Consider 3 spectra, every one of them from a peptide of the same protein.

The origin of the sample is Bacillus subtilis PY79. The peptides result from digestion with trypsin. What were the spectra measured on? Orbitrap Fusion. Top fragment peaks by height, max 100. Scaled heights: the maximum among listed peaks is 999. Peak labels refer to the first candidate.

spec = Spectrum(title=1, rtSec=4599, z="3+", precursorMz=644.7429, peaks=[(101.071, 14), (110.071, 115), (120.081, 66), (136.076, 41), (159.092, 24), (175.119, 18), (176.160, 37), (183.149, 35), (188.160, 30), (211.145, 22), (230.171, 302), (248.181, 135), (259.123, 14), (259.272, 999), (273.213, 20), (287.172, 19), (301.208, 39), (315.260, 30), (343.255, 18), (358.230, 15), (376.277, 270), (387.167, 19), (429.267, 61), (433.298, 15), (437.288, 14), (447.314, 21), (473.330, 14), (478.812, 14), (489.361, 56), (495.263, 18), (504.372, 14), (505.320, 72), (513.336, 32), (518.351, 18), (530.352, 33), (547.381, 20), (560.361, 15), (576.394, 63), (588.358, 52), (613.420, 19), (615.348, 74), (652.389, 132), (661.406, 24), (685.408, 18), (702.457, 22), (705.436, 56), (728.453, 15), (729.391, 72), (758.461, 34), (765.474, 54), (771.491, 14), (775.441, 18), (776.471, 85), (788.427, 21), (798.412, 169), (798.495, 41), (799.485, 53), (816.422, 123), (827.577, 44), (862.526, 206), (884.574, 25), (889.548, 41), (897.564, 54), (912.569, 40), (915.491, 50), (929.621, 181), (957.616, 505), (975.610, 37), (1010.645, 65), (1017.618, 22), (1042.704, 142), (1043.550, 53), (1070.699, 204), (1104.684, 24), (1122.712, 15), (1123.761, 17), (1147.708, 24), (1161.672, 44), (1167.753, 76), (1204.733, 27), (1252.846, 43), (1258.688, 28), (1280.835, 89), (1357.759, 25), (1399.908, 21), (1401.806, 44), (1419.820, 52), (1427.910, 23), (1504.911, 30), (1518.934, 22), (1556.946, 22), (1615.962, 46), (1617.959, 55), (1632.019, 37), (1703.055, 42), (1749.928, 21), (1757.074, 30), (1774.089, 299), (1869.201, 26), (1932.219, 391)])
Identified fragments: 376.277 y1 +K(tmt) | 505.320 y2 +E | 652.389 y3 +F | 765.474 y4 +L | 862.526 y5 +P | 975.610 y6 +L | 1161.672 y8 +GE | 1518.934 y9 +K(tmt) | 1632.019 y10 +L | 301.208 b1 +(tmt)-A | 957.616 b5 | 1070.699 b6 +L | 1167.753 b7 +P | 1280.835 b8 +L | 1427.910 b9 +F | 1556.946 b10 +E | 273.213 a1 | 929.621 a5 | 1042.704 a6 | 1252.846 a8 | 1399.908 a9 | 1932.219 precursor | 120.081 immonium F | 230.171 tag ion
Assignment: (tmt)-ALK(tmt)GELPLFEK(tmt), probability 99%

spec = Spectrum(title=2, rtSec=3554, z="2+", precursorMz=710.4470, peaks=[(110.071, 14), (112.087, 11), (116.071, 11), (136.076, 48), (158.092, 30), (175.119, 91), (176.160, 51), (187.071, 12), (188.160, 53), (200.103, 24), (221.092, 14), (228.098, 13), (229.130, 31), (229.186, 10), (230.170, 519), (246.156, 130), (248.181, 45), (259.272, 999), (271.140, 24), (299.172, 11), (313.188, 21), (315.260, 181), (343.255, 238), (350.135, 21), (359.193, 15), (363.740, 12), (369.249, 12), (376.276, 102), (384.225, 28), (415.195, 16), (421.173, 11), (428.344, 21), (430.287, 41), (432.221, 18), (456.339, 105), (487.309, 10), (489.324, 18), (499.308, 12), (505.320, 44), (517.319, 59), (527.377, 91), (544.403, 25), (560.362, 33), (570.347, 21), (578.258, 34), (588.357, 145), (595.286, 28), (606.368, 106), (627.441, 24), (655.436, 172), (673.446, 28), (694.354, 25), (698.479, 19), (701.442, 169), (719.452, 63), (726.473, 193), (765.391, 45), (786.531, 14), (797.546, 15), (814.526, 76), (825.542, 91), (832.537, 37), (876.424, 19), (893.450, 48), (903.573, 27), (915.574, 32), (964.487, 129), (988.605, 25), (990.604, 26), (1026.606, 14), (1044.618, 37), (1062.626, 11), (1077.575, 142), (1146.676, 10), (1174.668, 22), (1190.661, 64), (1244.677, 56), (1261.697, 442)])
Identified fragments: 376.276 y1 +K(tmt) | 505.320 y2 +E | 606.368 y3 +T | 719.452 y4 +I | 832.537 y5 +L | 903.573 y6 +A | 990.604 y7 +S | 343.255 b1 +(tmt)-I | 430.287 b2 +S | 517.319 b3 +S | 588.357 b4 +A | 701.442 b5 +L | 814.526 b6 +I | 915.574 b7 +T | 1044.618 b8 +E | 487.309 y2-H2O | 499.308 b3-H2O | 570.347 b4-H2O | 1026.606 b8-H2O | 315.260 a1 | 489.324 a3 | 560.362 a4 | 673.446 a5 | 786.531 a6 | 359.193 int SSAL | 230.170 tag ion
Assignment: (tmt)-ISSALITEK(tmt), probability 99%
Probably co-isolated: (tmt)-LLAQAVYGEAR, charge 2, m/z 710.41; its peaks: 175.119 y1 | 246.156 y2 | 432.221 y4 | 456.339 b2 | 527.377 b3 | 595.286 y5 | 655.436 b4 | 694.354 y6 | 726.473 b5 | 765.391 y7 | 825.542 b6 | 893.450 y8 | 964.487 y9 | 988.605 b7 | 1077.575 y10 | 1174.668 b9

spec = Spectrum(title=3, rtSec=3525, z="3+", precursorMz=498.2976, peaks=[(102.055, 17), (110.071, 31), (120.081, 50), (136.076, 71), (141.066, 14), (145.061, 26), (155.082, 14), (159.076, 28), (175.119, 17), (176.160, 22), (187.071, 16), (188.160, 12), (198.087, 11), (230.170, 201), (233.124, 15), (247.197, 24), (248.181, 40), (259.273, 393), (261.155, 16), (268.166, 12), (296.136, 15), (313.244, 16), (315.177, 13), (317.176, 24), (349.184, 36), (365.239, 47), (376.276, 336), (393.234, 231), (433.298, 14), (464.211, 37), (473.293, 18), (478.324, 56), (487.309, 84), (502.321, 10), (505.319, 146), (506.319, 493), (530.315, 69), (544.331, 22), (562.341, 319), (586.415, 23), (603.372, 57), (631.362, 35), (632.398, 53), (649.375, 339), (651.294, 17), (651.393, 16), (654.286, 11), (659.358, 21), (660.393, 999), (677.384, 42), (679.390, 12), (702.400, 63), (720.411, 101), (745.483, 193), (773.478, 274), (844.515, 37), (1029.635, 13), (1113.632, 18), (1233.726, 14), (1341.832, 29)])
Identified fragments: 376.276 y1 +K(tmt) | 505.319 y2 +E | 562.341 y3 +G | 649.375 y4 +S | 720.411 y5 +A | 393.234 b1 +(tmt)-Y | 506.319 b2 +L | 603.372 b3 +P | 660.393 b4 +G | 773.478 b5 +L | 844.515 b6 +A | 487.309 y2-H2O | 544.331 y3-H2O | 631.362 y4-H2O | 702.400 y5-H2O | 365.239 a1 | 478.324 a2 | 632.398 a4 | 745.483 a5 | 141.066 int AS-H2O | 145.061 int SG | 155.082 int PG | 159.076 int AS | 187.071 int GE | 268.166 int LPG | 102.055 immonium E | 136.076 immonium Y | 230.170 tag ion
Assignment: (tmt)-YLPGLASGEK(tmt), probability 99%
Probably co-isolated: (tmt)-SVGGFYWDSSR, charge 3, m/z 497.25; its peaks: 175.119 y1 | 349.184 y3 | 464.211 y4 | 473.293 b3 | 530.315 b4 | 677.384 b5

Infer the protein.
Probable acyl-CoA dehydrogenase (fadE, O32176).

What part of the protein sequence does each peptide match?
ISSALITEK (93-101), YLPGLASGEK (135-144), ALKGELPLFEK (423-433).

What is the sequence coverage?
Coverage = 30/594 residues = 5%.